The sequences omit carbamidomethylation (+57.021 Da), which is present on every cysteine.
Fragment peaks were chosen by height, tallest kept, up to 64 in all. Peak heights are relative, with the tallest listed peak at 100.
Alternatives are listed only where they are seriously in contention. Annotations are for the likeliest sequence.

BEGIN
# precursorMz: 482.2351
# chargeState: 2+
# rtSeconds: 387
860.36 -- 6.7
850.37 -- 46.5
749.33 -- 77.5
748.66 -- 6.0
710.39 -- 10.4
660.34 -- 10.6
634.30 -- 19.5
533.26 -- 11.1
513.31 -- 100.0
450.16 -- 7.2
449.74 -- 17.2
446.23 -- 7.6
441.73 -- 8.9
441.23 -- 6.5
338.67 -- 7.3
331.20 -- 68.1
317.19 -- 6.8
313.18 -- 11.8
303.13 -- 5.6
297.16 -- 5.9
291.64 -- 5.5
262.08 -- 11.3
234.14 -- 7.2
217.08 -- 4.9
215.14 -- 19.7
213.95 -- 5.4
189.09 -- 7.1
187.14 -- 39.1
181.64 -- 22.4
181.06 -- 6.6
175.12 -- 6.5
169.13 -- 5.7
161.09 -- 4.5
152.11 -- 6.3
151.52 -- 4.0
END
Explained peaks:
int TS-CO	161.09
a2	187.14
int TS	189.09
b2	215.14
int TD	217.08
y2	234.14
y3-H2O	313.18
y3	331.20
y4	446.23
y5	533.26
y6	634.30
y7	749.33
y8	850.37
Assignment: LTDTSDPSK
ID confidence: almost certain
Calculated mass: 962.4557 Da
Precursor error: -0.0 ppm
Intensity explained: 54%
Cleavages seen: 7 of 8
Species: Saccharomyces cerevisiae
Observed mass: 962.456 Da

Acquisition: The sample derives from Saccharomyces cerevisiae. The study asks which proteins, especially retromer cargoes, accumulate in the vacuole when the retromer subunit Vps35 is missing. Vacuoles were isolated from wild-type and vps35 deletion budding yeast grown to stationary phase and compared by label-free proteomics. Experimental condition: strain: BY4741; material: isolated vacuoles; genotype: wild type; time: stationary phase. Digested with trypsin. Which instrument and fragmentation? Orbitrap Eclipse and HCD.